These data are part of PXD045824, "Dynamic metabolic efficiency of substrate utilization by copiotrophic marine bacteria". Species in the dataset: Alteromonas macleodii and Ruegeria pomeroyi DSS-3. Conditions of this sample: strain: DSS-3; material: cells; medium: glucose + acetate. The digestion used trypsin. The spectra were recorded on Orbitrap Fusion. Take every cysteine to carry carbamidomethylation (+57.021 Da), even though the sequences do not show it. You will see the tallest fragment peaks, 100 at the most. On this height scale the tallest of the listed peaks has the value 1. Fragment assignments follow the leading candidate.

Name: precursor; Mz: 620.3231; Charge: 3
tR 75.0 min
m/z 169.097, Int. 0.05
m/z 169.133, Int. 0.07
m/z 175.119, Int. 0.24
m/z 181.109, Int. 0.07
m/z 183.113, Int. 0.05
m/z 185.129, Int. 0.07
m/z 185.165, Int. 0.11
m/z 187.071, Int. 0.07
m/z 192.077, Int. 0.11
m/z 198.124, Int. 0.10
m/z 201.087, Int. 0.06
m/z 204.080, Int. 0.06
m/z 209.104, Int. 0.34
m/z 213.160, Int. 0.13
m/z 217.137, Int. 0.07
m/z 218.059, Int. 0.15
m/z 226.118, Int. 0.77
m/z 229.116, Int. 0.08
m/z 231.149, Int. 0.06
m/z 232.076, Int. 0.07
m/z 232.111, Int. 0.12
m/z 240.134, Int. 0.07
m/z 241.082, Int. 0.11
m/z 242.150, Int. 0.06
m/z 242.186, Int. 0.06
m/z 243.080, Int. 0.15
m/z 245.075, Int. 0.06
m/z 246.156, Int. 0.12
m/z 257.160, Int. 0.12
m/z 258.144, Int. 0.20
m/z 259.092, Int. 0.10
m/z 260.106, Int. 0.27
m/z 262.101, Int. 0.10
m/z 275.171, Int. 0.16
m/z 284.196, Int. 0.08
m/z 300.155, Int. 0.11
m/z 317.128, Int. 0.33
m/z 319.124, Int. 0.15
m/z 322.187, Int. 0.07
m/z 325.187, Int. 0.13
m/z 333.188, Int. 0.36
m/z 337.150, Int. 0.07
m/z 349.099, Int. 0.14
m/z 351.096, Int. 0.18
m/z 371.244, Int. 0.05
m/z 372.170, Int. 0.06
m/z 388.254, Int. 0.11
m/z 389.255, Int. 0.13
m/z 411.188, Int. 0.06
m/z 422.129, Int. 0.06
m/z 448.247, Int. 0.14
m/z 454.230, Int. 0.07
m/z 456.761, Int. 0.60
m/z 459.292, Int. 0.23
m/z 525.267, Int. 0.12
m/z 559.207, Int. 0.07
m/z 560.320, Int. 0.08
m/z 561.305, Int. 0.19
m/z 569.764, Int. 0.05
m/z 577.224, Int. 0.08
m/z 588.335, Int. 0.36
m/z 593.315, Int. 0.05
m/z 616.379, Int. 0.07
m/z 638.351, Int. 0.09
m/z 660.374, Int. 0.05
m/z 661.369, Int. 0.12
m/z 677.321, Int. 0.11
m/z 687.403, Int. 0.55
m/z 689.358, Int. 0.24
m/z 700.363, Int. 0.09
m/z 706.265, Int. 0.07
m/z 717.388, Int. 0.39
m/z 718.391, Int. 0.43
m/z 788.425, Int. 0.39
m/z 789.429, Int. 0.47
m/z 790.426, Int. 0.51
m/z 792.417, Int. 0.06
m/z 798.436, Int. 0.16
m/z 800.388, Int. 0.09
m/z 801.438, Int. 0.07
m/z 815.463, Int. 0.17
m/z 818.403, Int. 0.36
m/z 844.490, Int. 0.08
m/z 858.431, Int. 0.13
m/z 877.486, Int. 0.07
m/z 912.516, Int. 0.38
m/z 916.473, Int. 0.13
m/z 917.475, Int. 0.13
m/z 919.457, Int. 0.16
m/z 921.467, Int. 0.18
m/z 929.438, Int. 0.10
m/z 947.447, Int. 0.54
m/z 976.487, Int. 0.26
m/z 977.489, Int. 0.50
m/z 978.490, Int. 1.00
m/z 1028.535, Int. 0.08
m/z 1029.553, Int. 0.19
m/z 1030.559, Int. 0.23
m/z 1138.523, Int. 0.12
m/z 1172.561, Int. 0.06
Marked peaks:
- 275.171: y2
- 388.254: y3
- 459.292: y4
- 588.335: y5
- 687.403: y6
- 815.463: y7
- 912.516: y8
- 456.761: y8^2
- 242.186: b2
- 389.255: b3
- 560.320: b6
- 689.358: b7
- 818.403: b8
- 947.447: b9
- 1172.561: b11
- 257.160: y2-18
- 258.144: y2-17
- 798.436: y7-17
- 448.247: y8-17^2
- 371.244: b3-18
- 800.388: b8-18
- 929.438: b9-18
- 661.369: a7
- 919.457: a9
- 300.155: internal-VEA
- 325.187: internal-PQV
- 454.230: internal-EPQV
- 525.267: internal-PQVEA
- 638.351: internal-PQVEAL
Shortlist:
1. KLFGGGEEEPQVEALQK	very high
Mods: none
Formula: C82H131N21O28
Monoisotopic mass: 1857.9472 Da
Intensity explained: 33%
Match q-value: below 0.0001
Protein: LysM/phospholipid-binding domain protein (SPO3004, Q5LP46)
Location: 13-29
Organism: Ruegeria pomeroyi
Observed mass: 1857.947 Da
Order taken from the database: K1-L2, Q16-K17